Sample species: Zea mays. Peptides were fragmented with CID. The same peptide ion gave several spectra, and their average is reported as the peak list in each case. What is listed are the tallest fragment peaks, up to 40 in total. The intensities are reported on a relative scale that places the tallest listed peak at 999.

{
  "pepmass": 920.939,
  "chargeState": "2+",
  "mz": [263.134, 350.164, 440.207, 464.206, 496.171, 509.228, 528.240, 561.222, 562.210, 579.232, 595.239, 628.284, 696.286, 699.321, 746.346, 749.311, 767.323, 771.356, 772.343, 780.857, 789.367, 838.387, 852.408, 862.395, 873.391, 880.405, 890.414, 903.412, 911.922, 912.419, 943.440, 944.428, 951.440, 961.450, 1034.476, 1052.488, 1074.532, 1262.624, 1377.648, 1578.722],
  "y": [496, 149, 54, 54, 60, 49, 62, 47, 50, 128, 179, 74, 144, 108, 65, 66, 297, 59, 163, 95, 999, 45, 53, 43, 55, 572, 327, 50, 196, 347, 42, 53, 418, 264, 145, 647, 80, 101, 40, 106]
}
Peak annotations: 263.134 y2; 350.164 y3; 440.207 int(PIDN); 464.206 y4; 496.171 b5; 561.222 y5-H2O; 562.210 y5-NH3; 579.232 y5; 595.239 b6; 696.286 b7; 746.346 b15²⁺; 749.311 b8-H2O; 767.323 b8; 771.356 y7-H2O; 772.343 y7-NH3; 780.857 b16-H2O²⁺; 789.367 y7; 838.387 b17²⁺; 852.408 a9; 862.395 b9-H2O; 873.391 y8-NH3; 880.405 b9; 890.414 y8; 911.922 precursor-H2O²⁺; 912.419 precursor-NH3²⁺; 943.440 y9-H2O; 944.428 y9-NH3; 951.440 b10; 961.450 y9; 1034.476 b11-H2O; 1052.488 b11; 1074.532 y10; 1262.624 b13; 1377.648 b14; 1578.722 b16
Interpretation: GHN[+0.9840]GEVTAIATPIDNSPF (99%)
Modifications: deamidation on N3
Formula: C80H121N21O29
Intensity explained: 95%
Backbone bonds with an ion: 12 of 17
Stretches of unproven order: G1-E5, P12-I13